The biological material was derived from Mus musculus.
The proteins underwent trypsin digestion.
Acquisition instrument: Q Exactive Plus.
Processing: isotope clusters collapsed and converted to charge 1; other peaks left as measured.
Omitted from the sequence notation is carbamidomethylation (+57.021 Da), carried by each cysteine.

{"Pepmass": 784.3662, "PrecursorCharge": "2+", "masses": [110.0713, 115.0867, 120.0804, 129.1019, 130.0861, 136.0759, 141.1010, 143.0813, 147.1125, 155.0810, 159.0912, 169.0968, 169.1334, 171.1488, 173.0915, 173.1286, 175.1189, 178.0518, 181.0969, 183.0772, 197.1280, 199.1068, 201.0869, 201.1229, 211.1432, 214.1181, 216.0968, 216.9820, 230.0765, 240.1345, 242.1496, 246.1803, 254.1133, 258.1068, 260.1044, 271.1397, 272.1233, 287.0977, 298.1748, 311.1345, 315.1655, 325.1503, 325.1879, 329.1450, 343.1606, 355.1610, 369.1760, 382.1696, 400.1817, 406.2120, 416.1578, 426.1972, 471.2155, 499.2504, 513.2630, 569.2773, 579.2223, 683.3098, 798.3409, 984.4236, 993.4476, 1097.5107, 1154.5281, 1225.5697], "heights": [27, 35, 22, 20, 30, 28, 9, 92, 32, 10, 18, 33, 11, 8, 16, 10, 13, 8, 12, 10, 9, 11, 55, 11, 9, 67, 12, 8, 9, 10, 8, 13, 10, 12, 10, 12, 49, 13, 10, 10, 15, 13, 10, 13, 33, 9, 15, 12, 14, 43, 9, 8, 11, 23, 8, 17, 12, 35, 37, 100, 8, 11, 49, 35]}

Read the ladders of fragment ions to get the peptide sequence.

For precursor m/z 784.3662 and charge 2+: neutral mass 1566.718 Da.

y series from the C-terminal end, starting value H2O + H+ (19.018):
y1 147.1125: +128.0947 = K
y2 246.1803: +99.0678 = V
y3 406.2120: +160.0317 = C(+57.02)
y4 569.2773: +163.0653 = Y
y5 683.3098: +114.0325 = N
y6 798.3409: +115.0311 = D
y7 984.4236: +186.0827 = W
y8 1097.5107: +113.0871 = L/I
y9 1154.5281: +57.0174 = G
y10 1225.5697: +71.0416 = A
From the end of the y ladder to the whole peptide (MH+): 342.16 = unidentified residues

b series, read from the N-terminus, starting from a proton (1.007):
b2 143.0813: +142.0740 = perhaps A + A
b3 214.1181: +71.0368 = A
b4 343.1606: +129.0425 = E
b? 471.2155: +128.0549 = maybe Q, or A + G; order not shown

So far the sequence reads (142.0740 Da)AEAGLWDNYCVK, with masses in place of the unread parts. Leu and Ile weigh the same, so both are written L.

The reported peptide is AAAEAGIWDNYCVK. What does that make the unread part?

AA weighs 142.074, for the gap of 142.0740.
Peptide mass: 1566.714 Da (calculated).

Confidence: very strong, 99%
Peaks accounted for: y_1 147.11, y_2 246.18, y_3 406.21, y_4 569.28, y_5 683.31, y_6 798.34, y_7 984.42, y_8 1097.51, y_9 1154.53, y_10 1225.57, b_2 143.08, b_3 214.12, b_4 343.16, b_6 471.22, y_1-H2O 129.10, y_1-NH3 130.09, b_4-H2O 325.15, a_2 115.09, a_4 315.17, int AE-CO 173.09, int AE-H2O 183.08, int AE 201.09, int DN 230.08, int AGI 242.15, int AAE-H2O 254.11, int EAG 258.11, int CV 260.10, int AAE 272.12, int AEAG 329.15, int WDN 416.16, int WDNY 579.22, Imm-Y 136.08, Imm-W 159.09